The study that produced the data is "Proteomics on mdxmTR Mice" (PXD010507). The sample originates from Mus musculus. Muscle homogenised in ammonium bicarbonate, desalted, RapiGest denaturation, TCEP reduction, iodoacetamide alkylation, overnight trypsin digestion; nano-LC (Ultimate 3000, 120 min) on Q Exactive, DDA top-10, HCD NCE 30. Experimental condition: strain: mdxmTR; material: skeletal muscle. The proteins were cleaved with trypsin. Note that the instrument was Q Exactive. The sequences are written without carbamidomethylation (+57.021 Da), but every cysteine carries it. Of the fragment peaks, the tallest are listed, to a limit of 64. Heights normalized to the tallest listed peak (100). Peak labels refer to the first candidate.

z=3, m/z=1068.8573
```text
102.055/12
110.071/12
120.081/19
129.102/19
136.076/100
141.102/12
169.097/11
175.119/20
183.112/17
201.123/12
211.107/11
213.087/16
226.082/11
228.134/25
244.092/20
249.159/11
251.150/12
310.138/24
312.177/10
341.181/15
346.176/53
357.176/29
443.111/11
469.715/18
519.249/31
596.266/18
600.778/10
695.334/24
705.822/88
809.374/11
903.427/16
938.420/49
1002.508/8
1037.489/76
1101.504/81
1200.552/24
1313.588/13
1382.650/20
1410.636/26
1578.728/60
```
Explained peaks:
  175.119 y1 +R
  1101.504 y9
  1313.588 y11 +PD
  1410.636 y12 +P
  705.822 y12++
  1578.728 y14 +PA
  251.150 b2 +HL
  596.266 b5 +DTE
  695.334 b6 +V
  809.374 b7 +N
  938.420 b8 +E
  469.715 b8++
  1037.489 b9 +V
  519.249 b9++
  1200.552 b10 +Y
  600.778 b10++
  1382.650 b12-H2O
  141.102 internal PA-CO
  169.097 internal PA
  183.112 internal IS-H2O
  201.123 internal IS
  213.087 internal PD
  226.082 internal NE-H2O
  244.092 internal NE
  310.138 internal PPD
  102.055 immonium E
  110.071 immonium H
  136.076 immonium Y
Peptide call: HLDTEVNEVYISLLPAPPDPEEEEEIAR - fairly confident
Mods: none
Chemical formula: C141H218N34O51
Theoretical neutral mass: 3203.5510 Da
Explained intensity: 79%
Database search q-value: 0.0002
Organism: Mus musculus
Measured neutral mass: 3203.550 Da